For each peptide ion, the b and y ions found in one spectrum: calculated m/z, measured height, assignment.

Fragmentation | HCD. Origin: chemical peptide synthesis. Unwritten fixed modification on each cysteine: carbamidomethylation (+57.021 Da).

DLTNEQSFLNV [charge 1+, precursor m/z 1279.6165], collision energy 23
444.209:2 (b4),573.251:16 (b5),579.314:7 (y5),701.310:35 (b6),707.372:19 (y6),
788.342:34 (b7),836.415:6 (y7),935.411:67 (b8),950.458:8 (y8),1048.495:100 (b9),
1051.505:8 (y9),1162.537:39 (b10)

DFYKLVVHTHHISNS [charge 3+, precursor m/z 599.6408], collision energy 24
106.050:43 (y1),220.093:57 (y2),263.103:29 (b2),307.125:43 (y3),466.720:29 (y8^2),
501.774:29 (b8^2),557.268:14 (y5),620.827:29 (b10^2),622.331:14 (y11^2),686.378:29 (y12^2),
689.357:86 (b11^2),745.899:100 (b12^2),767.910:57 (y13^2),789.415:57 (b13^2),795.374:14 (y7),
846.436:29 (b14^2)

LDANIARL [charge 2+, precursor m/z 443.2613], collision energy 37
132.102:2 (y1),229.118:57 (b2),288.203:10 (y2),300.155:5 (b3),359.240:57 (y3),
414.198:8 (b4),472.324:31 (y4),586.367:37 (y5),657.404:100 (y6),754.421:4 (b7),
772.431:75 (y7)

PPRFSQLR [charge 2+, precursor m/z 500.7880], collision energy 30
175.119:100 (y1),195.113:9 (b2),288.203:8 (y2),351.214:9 (b3),357.190:15 (b6^2),
403.735:52 (y6^2),413.732:8 (b7^2),452.262:72 (y7^2),503.294:8 (y4),585.314:4 (b5),
650.362:48 (y5),713.373:23 (b6),806.463:3 (y6),826.457:36 (b7),903.516:4 (y7)

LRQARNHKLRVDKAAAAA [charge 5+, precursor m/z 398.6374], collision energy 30
161.092:37 (y2),270.192:5 (b2),313.198:10 (b5^2),335.534:35 (b8^3),370.220:22 (b6^2),
373.228:4 (b9^3),425.262:22 (b10^3),438.749:19 (b7^2),458.285:22 (b11^3),469.288:52 (b4),
493.293:8 (y10^2),496.627:85 (b12^3),502.298:30 (y6),531.310:3 (y15^3),539.325:46 (b13^3),
557.341:37 (y11^2),563.004:64 (b14^3),586.683:100 (b15^3),610.362:56 (b16^3),744.437:8 (b12^2)

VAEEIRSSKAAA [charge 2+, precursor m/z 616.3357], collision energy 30
161.092:13 (y2),171.113:40 (b2),232.129:7 (y3),300.155:7 (b3),429.198:13 (b4),
466.762:7 (y9^2),500.775:20 (b9^2),531.283:33 (y10^2),536.293:100 (b10^2),566.801:40 (y11^2),
571.812:87 (b11^2),690.389:13 (y7),803.473:13 (y8),872.447:13 (b8),1000.542:33 (b9),
1061.559:27 (y10),1071.579:7 (b10),1132.596:13 (y11)